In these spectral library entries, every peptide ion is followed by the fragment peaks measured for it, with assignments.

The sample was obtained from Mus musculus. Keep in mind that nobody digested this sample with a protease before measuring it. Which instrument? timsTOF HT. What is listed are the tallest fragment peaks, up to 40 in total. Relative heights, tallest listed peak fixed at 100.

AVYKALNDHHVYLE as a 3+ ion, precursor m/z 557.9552
384.202 (Intensität 6)
402.182 (Intensität 8)
456.570 (Intensität 7)
462.246 (Intensität 8)
471.579 (Intensität 9)
472.742 (Intensität 6)
496.520 (Intensität 6)
499.936 (Intensität 6)
511.939 (Intensität 7)
525.921 (Intensität 6)
539.778 (Intensität 6)
561.300 (Intensität 7)
569.202 (Intensität 7)
575.296 (Intensität 38) "b10(2+)"
576.291 (Intensität 8)
587.027 (Intensität 6)
596.322 (Intensität 6)
600.833 (Intensität 8)
605.794 (Intensität 6) "y10(2+)"
610.831 (Intensität 14)
621.306 (Intensität 6)
621.795 (Intensität 6)
621.806 (Intensität 10)
621.832 (Intensität 6)
623.785 (Intensität 6)
624.340 (Intensität 8)
624.829 (Intensität 75) "b11(2+)"
677.858 (Intensität 9)
692.360 (Intensität 15)
692.859 (Intensität 22)
692.920 (Intensität 6)
697.848 (Intensität 7) "b12-17(2+)"
706.357 (Intensität 100) "b12(2+)"
720.911 (Intensität 6)
751.382 (Intensität 9) "y12(2+)"
751.876 (Intensität 24)
754.087 (Intensität 6)
762.897 (Intensität 11) "b13(2+)"
1012.527 (Intensität 6) "b9"
1013.532 (Intensität 19)
Estimated confidence: 99%

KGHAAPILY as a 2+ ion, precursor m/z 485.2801
234.683 (Intensität 4)
267.112 (Intensität 3)
286.041 (Intensität 4)
289.629 (Intensität 4)
295.168 (Intensität 10) "y2"
320.693 (Intensität 4)
324.201 (Intensität 5)
338.200 (Intensität 5) "b7(2+)"
394.217 (Intensität 4) "b4"
394.226 (Intensität 3)
429.914 (Intensität 4)
431.209 (Intensität 4)
438.766 (Intensität 3)
441.274 (Intensität 4)
448.236 (Intensität 6) "b5-17"
451.855 (Intensität 5)
462.285 (Intensität 4)
465.260 (Intensität 24) "b5"
466.227 (Intensität 3)
477.273 (Intensität 3)
477.704 (Intensität 4)
496.259 (Intensität 4)
500.487 (Intensität 4)
512.012 (Intensität 5)
533.323 (Intensität 6)
547.093 (Intensität 3)
556.356 (Intensität 3)
559.548 (Intensität 4)
562.217 (Intensität 4)
562.311 (Intensität 6) "b6"
579.343 (Intensität 5)
604.372 (Intensität 3)
616.369 (Intensität 3)
632.418 (Intensität 3)
647.401 (Intensität 19) "a7"
675.396 (Intensität 100) "b7"
740.794 (Intensität 4)
761.489 (Intensität 3)
762.484 (Intensität 3)
788.481 (Intensität 33) "b8"
Estimated confidence: 99%

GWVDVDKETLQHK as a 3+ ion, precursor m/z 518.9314
244.109 (Intensität 8) "b2"
279.017 (Intensität 8)
395.208 (Intensität 7) "y3-17"
429.201 (Intensität 7) "int VDVD"
433.752 (Intensität 5)
494.254 (Intensität 7)
499.764 (Intensität 5) "y8(2+)"
499.772 (Intensität 8)
513.658 (Intensität 8)
515.557 (Intensität 7)
521.992 (Intensität 6)
525.324 (Intensität 12)
535.806 (Intensität 5)
539.244 (Intensität 6)
549.303 (Intensität 8) "y9(2+)"
549.805 (Intensität 17)
551.323 (Intensität 8)
576.335 (Intensität 7)
583.300 (Intensität 8)
589.818 (Intensität 6)
592.313 (Intensität 5)
606.818 (Intensität 41) "y10(2+)"
607.311 (Intensität 26)
607.329 (Intensität 16)
615.009 (Intensität 8)
624.761 (Intensität 6)
625.882 (Intensität 7)
626.365 (Intensität 6) "y5"
629.998 (Intensität 5)
631.370 (Intensität 7)
638.838 (Intensität 5)
656.349 (Intensität 100) "y11(2+)"
658.379 (Intensität 7)
686.357 (Intensität 5)
711.200 (Intensität 6)
755.409 (Intensität 7) "y6"
767.422 (Intensität 6)
768.105 (Intensität 5)
828.932 (Intensität 5)
1028.514 (Intensität 8)
Estimated confidence: 90%

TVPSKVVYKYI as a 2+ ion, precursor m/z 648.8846
295.169 (Intensität 6) "y2"
313.185 (Intensität 5)
401.745 (Intensität 7)
412.263 (Intensität 4)
423.264 (Intensität 4) "y3"
424.259 (Intensität 3)
456.782 (Intensität 4) "y7(2+)"
469.282 (Intensität 7)
483.279 (Intensität 12)
483.788 (Intensität 8)
492.281 (Intensität 6)
493.292 (Intensität 5) "b9-17(2+)"
511.322 (Intensität 9)
540.323 (Intensität 3) "y9-17(2+)"
548.825 (Intensität 100) "y9(2+)"
548.843 (Intensität 6)
569.337 (Intensität 3)
575.308 (Intensität 4)
583.335 (Intensität 5) "b10(2+)"
586.326 (Intensität 7) "y4"
596.809 (Intensität 3)
598.362 (Intensität 4) "y10(2+)"
612.373 (Intensität 5) "b6"
653.360 (Intensität 5)
674.387 (Intensität 6) "int PSKVVY"
685.387 (Intensität 5) "y5"
686.411 (Intensität 4)
693.357 (Intensität 4)
711.452 (Intensität 12) "b7"
712.434 (Intensität 5)
784.469 (Intensität 5) "y6"
802.480 (Intensität 22)
837.449 (Intensität 4)
913.551 (Intensität 3)
965.539 (Intensität 7)
965.560 (Intensität 8)
999.576 (Intensität 3)
999.599 (Intensität 5) "y8"
1096.641 (Intensität 30) "y9"
1097.641 (Intensität 33) "y9 isotope"
Estimated confidence: 99%

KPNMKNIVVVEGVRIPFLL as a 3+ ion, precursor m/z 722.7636
463.277 (Intensität 28) "b8(2+)"
499.808 (Intensität 48)
512.810 (Intensität 29) "b9(2+)"
513.289 (Intensität 27)
513.305 (Intensität 46) "y9-18(2+)"
554.323 (Intensität 22)
562.339 (Intensität 60) "b10(2+)"
562.855 (Intensität 32) "y10-18(2+)"
572.358 (Intensität 25)
577.322 (Intensität 22)
593.807 (Intensität 35)
603.874 (Intensität 20)
626.862 (Intensität 39) "b11(2+)"
627.360 (Intensität 48) "b11(2+) isotope"
641.708 (Intensität 67)
670.067 (Intensität 19)
670.608 (Intensität 24)
679.052 (Intensität 19)
679.070 (Intensität 100)
679.419 (Intensität 41)
684.032 (Intensität 27)
704.902 (Intensität 25) "b13(2+)"
783.468 (Intensität 21)
825.493 (Intensität 34)
839.506 (Intensität 49) "b15(2+)"
840.002 (Intensität 60) "b15(2+) isotope"
857.559 (Intensität 19) "y7"
861.085 (Intensität 25)
870.135 (Intensität 20)
914.591 (Intensität 71) "y8"
960.422 (Intensität 22)
961.547 (Intensität 46)
961.561 (Intensität 25) "b17(2+)"
962.058 (Intensität 82) "y17-18(2+)"
1018.089 (Intensität 20)
1018.106 (Intensität 51) "b18(2+)"
1043.607 (Intensität 39)
1043.628 (Intensität 49) "y9"
1142.697 (Intensität 23) "y10"
1143.666 (Intensität 20)
Estimated confidence: 99%